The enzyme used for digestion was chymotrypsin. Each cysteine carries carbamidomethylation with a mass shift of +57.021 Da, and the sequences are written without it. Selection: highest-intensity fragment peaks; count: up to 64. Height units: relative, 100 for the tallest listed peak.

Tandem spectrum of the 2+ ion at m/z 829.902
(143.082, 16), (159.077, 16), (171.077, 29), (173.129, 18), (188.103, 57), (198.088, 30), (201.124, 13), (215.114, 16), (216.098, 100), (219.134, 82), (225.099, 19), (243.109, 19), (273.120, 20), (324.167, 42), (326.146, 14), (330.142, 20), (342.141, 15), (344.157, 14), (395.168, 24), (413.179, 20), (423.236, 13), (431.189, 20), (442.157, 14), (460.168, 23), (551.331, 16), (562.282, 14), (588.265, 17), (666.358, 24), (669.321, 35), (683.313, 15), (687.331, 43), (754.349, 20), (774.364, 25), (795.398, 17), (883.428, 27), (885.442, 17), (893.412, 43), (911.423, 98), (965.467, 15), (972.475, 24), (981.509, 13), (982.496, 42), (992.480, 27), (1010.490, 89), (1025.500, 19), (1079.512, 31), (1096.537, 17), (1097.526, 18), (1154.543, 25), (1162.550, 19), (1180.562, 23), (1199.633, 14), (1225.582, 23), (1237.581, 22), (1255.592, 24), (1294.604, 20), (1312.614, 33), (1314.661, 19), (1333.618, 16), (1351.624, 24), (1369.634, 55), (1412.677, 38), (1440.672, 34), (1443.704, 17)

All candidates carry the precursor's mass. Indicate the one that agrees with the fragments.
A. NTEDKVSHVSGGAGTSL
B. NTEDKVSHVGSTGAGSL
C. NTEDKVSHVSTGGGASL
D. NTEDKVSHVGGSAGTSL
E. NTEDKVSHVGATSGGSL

Select C (NTEDKVSHVSTGGGASL).

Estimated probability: 0.99
Labelled peaks: b2 at 216.098 | b8 at 911.423 | b9 at 1010.490 | y2 at 219.134 | a2 at 188.103 | b14 at 1369.634 | b8-H2O at 893.412 | b6 at 687.331 | int. VSH at 324.167 | a9 at 982.496 | a15 at 1412.677 | b6-H2O at 669.321 | b15 at 1440.672 | b13 at 1312.614 | b10-H2O at 1079.512 | b2-H2O at 198.088 | a8 at 883.428 | b9-H2O at 992.480 | b7 at 774.364 | y11 at 972.475 | b14-H2O at 1351.624 | b12 at 1255.592 | b4 at 460.168 | b11-H2O at 1180.562 | b12-H2O at 1237.581 | int. TGGG at 273.120 | b13-H2O at 1294.604 | y14 at 1314.661 | int. GGGA at 243.109 | int. SH at 225.099 | b10 at 1097.526 | y10 at 885.442 | y15 at 1443.704 | b5 at 588.265 | int. TG at 159.077 | y7 at 562.282 | y13 at 1199.633 | b4-H2O at 442.157 | int. VSHV at 423.236 | y2-H2O at 201.124